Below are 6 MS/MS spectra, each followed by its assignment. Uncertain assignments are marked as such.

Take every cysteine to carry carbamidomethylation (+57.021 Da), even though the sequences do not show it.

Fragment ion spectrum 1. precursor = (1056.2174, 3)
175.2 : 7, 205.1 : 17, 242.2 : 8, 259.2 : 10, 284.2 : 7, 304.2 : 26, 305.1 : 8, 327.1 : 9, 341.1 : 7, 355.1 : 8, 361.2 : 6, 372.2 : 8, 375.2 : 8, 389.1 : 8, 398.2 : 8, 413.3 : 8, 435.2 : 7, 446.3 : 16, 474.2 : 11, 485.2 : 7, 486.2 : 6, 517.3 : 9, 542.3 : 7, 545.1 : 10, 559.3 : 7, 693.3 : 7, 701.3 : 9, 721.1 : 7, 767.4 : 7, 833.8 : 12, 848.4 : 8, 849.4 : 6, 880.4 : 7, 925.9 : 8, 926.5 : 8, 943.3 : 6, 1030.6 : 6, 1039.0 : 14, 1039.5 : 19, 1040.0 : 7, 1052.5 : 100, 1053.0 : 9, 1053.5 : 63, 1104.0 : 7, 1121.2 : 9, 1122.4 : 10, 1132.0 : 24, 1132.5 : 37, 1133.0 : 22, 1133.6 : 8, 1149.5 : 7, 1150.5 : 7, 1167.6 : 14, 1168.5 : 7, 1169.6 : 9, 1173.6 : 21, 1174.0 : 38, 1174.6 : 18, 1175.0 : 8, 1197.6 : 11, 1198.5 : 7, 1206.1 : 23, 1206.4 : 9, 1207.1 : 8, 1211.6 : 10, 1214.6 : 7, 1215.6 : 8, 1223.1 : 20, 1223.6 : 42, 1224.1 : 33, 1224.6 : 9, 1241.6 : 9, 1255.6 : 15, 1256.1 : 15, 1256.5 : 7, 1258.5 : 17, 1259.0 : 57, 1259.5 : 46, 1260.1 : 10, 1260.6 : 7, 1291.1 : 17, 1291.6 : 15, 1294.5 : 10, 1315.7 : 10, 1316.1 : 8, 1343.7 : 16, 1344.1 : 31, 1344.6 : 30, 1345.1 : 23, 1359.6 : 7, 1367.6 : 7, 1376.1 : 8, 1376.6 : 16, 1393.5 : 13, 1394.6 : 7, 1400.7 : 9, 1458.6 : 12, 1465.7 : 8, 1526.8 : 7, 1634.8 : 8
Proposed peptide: FGVIGLAVM(+15.99)GENLALNVERN(+0.98)GFPISVYNR
How sure: 90%
Alternatives: FGVIGLAVM(+15.99)GENLALNVERNGFPISVYN(+0.98)R (5%)
The doubt is over which residue is modified.
Molecular formula: C142H224N38O42S | Precursor error: +0.7 ppm
Fragment annotation (top candidate): y1 175.2, b2 205.1, b3 304.2, y3-NH3 435.2, a5 446.3, b5 474.2, a6 559.3, y18^3 693.3, y14^2 833.8, y7 848.4, y16^2 925.9, y18^2 1039.5, y9 1052.5, y20^2 1132.5, y10 1167.6, y10 M+1 1168.5, y21^2 1206.1, y22^2 1255.6, y23^2 1291.1

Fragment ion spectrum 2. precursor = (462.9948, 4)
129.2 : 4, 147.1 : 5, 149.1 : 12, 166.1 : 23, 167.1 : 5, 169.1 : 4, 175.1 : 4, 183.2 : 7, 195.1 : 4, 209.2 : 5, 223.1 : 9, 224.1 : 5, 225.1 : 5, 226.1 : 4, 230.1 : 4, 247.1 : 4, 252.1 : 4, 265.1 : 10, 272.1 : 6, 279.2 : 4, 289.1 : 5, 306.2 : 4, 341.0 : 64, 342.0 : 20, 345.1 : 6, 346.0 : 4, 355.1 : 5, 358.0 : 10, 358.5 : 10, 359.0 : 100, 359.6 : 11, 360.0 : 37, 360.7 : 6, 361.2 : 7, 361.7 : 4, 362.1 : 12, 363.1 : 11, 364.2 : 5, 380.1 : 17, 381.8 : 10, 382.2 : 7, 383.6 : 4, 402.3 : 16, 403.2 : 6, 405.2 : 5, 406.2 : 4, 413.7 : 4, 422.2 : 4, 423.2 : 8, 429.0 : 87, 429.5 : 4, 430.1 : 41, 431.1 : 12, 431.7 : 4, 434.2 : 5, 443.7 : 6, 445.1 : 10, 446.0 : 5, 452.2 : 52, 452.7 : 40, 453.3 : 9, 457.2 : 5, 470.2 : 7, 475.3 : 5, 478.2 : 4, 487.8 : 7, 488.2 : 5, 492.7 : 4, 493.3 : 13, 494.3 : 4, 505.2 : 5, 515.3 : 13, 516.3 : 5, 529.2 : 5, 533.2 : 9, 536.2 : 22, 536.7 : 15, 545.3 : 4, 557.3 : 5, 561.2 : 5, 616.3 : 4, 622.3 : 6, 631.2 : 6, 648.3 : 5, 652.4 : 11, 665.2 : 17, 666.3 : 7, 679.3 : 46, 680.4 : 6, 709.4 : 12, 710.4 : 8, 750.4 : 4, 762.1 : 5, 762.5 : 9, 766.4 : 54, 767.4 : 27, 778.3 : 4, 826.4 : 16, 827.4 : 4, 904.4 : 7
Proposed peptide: NQHLN(+0.98)GIPAHGGHLINR
How sure: 95%
Alternatives: none
Molecular formula: C79H125N29O23 | Precursor error: -0.1 ppm | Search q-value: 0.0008
Fragment annotation: y1 175.1, y2-NH3 272.1, y2 289.1, y10^3 358.0, b3-H2O or b10^3 362.1, b3 380.1, y3 402.3, y3 M+1 403.2, y8^2 452.2, y9^2 487.8, b4 493.3, b4 M+1 494.3, y4 515.3, y4 M+1 516.3, b10-H2O^2 533.2, y10^2 536.2, y5 652.4, b6 665.2, b6 M+1 666.3, y13^2 679.3, y6 709.4, y7 766.4, y7 M+1 767.4, b7 778.3

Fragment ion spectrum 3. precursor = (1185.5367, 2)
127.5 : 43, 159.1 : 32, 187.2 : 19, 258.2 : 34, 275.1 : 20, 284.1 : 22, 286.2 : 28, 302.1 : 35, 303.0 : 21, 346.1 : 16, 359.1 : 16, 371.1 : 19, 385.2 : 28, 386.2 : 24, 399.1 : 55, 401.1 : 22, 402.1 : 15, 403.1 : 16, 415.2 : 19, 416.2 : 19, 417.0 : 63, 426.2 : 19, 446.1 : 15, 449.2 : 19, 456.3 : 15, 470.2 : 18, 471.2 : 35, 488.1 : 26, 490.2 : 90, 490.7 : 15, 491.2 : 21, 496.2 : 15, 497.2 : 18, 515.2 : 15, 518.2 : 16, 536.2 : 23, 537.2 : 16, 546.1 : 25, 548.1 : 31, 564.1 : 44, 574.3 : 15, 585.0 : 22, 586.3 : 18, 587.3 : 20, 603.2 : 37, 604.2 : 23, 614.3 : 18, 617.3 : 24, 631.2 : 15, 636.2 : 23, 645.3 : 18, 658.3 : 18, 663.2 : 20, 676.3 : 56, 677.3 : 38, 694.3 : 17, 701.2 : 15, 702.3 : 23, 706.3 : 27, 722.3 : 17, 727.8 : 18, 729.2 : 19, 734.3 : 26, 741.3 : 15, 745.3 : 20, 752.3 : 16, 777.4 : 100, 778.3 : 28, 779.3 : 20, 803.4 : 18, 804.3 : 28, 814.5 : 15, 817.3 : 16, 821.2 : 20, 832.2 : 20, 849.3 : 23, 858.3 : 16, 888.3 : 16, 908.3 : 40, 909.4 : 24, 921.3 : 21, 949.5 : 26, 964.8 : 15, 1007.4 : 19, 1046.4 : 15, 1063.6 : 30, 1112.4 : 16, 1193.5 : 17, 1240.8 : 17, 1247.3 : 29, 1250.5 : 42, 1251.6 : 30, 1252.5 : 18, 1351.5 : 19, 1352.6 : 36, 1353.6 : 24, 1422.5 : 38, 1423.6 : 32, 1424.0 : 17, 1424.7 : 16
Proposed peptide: VWN(+0.98)GEDFVATGGEVMTWSQQK
How sure: 98%
Alternatives: none
Molecular formula: C105H152N26O35S | Precursor error: -1.9 ppm | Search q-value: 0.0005
Fragment annotation: immonium W 159.1, a2 258.2, y2 275.1, b2 286.2, y3-H2O 385.2, b3 401.1, y3 403.1, y4 490.2, b5 587.3, y5 676.3, b6 702.3, y6 777.4, y6 M+1 778.3, a7 821.2, b7-NH3 832.2, b7 849.3, y7 908.3, y7 M+1 909.4, y8 1007.4, y10 1193.5, y11 1250.5, y11 M+1 1251.6, y12 1351.5, y13 1422.5, y13 M+1 1423.6

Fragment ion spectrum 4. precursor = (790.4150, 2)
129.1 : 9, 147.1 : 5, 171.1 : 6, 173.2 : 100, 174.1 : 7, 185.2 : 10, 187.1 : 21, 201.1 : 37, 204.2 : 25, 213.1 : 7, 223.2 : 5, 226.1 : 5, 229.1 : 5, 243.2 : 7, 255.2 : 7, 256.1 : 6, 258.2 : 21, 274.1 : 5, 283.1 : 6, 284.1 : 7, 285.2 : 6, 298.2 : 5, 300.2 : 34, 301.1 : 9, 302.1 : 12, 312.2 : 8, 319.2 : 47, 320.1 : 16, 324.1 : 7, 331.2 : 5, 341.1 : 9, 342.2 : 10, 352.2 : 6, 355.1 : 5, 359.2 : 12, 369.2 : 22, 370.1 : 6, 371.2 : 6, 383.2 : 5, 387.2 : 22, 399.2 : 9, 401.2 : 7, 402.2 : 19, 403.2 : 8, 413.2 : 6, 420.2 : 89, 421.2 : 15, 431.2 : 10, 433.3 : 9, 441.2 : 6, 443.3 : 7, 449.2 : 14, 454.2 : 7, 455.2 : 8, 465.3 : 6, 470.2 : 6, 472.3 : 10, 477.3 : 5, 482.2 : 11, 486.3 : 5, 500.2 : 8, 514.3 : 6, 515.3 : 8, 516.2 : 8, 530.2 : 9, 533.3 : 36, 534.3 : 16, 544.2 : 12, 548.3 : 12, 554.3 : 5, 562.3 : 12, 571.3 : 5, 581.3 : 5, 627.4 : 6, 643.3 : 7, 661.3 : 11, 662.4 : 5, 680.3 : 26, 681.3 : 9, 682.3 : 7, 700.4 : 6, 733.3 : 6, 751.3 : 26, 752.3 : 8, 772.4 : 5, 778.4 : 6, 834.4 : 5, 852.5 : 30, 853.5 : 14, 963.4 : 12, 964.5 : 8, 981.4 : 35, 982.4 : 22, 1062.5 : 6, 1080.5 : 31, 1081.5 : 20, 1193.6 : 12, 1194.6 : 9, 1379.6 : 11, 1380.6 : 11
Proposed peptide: SIGELVETAFITN(+0.98)GK
How sure: 98%
Alternatives: none
Molecular formula: C70H114N16O25 | Precursor error: +0.8 ppm | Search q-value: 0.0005
Fragment annotation: y1-H2O 129.1, y1 147.1, a2 173.2, y2-NH3 187.1, b2 201.1, y2 204.2, b3 258.2, y3-NH3 302.1, y3 319.2, a4 359.2, b4-H2O 369.2, b4 387.2, y4-H2O 402.2, y4 420.2, y4 M+1 421.2, a5 472.3, b5-H2O 482.2, b5 500.2, y5-H2O 515.3, y5 533.3, y5 M+1 534.3, a6 571.3, b6-H2O 581.3, y6 680.3, y6 M+1 681.3, a7 700.4, y7-H2O 733.3, y7 751.3, y7 M+1 752.3, y8-H2O 834.4, y8 852.5, y8 M+1 853.5, y9-H2O 963.4, y9 981.4, y9 M+1 982.4, y10-H2O 1062.5, y10 1080.5, y10 M+1 1081.5, y11 1193.6, y11 M+1 1194.6, y13 1379.6, y13 M+1 1380.6

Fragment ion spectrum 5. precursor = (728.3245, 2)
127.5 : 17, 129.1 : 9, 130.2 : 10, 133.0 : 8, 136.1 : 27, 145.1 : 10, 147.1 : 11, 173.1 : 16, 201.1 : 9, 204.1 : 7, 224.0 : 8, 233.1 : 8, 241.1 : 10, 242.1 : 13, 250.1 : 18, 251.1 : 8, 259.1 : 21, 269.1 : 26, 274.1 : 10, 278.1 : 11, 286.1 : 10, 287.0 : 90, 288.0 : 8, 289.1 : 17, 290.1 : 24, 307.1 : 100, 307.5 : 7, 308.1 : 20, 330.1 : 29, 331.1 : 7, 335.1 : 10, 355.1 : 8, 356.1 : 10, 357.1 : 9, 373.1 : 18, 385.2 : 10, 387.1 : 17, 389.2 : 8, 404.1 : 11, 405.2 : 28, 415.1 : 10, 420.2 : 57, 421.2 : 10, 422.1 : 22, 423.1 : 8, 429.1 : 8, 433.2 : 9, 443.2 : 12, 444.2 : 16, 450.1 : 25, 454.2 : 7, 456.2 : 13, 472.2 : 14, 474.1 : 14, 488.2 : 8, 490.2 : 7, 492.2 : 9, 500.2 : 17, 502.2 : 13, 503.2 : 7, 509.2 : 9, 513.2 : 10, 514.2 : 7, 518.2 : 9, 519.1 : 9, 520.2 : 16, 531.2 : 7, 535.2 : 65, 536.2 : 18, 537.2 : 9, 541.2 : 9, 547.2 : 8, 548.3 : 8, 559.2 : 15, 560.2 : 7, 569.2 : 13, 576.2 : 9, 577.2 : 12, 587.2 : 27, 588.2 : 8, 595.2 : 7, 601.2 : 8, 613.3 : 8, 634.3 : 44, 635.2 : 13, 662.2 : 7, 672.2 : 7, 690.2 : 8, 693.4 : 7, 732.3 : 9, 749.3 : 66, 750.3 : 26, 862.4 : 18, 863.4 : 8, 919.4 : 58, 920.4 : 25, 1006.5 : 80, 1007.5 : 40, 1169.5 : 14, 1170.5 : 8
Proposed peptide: N(+0.98)GNYSGIDVDICK
How sure: 95%
Alternatives: none
Molecular formula: C60H94N16O24S | Precursor error: -0.2 ppm
Fragment annotation: immonium Y 136.1, a2 145.1, y1 147.1, b2 173.1, a3 259.1, b3-H2O 269.1, b3 287.0, y2-H2O 289.1, y2 307.1, y3 420.2, y3 M+1 421.2, a4 422.1, b4 450.1, a5 509.2, y4-NH3 518.2, b5-NH3 520.2, y4 535.2, y4 M+1 536.2, b5 537.2, b6-H2O 576.2, b6-NH3 577.2, y5 634.3, y5 M+1 635.2, b7-NH3 690.2, y6-NH3 732.3, y6 749.3, y6 M+1 750.3, y7 862.4, y7 M+1 863.4, y8 919.4, y8 M+1 920.4, y9 1006.5, y9 M+1 1007.5, y10 1169.5, y10 M+1 1170.5

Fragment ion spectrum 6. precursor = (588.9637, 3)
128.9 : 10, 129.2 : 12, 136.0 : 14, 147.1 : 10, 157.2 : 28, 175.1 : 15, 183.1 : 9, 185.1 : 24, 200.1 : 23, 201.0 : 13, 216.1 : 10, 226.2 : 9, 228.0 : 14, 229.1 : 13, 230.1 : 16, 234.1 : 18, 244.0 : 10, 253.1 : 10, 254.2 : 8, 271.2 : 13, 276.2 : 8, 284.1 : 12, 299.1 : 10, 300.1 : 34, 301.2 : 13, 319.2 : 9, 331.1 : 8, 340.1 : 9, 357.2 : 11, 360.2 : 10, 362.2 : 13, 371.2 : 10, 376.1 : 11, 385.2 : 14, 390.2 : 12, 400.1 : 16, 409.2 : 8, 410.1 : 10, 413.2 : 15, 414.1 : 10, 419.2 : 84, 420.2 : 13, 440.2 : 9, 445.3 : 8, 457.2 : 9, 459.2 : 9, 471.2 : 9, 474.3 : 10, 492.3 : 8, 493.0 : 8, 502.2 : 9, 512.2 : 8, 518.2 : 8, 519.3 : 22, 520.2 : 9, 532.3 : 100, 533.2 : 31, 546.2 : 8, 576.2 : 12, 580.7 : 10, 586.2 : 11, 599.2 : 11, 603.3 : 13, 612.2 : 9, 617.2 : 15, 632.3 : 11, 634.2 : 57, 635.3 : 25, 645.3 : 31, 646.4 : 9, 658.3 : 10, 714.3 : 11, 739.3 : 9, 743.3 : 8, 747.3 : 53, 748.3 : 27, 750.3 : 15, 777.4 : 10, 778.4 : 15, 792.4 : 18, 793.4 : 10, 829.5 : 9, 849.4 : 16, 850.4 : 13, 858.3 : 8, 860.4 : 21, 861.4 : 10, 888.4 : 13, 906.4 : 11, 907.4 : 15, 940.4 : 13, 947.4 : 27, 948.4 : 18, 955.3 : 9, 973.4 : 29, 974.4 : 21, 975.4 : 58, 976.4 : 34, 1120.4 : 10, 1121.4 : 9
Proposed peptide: DKLN(+0.98)GGQGSDFLIGGASK
How sure: 75%
Alternatives: none
Fragment annotation: y1 147.1, a2 or y2-H2O 216.1, y2 234.1, b2 244.0, b3-NH3 340.1, b3 357.2, y4 362.2, y5 419.2, y5 M+1 420.2, b5-NH3 512.2, y6 532.3, y6 M+1 533.2, b6 586.2, b12^2 617.2, y7 645.3, y7 M+1 646.4, b7 714.3, a8 743.3, y8 792.4, y8 M+1 793.4, b9 858.3, y9 907.4, b10 973.4, b10 M+1 974.4, b11 1120.4

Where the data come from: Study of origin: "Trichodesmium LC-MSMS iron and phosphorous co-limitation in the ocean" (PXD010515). The specimen is from Trichodesmium erythraeum IMS101. Sample details: strain: IMS101. Digestion protease: trypsin. Instrument of acquisition: Orbitrap Fusion. Fragment masses are of low resolution, good to about 0.5 m/z.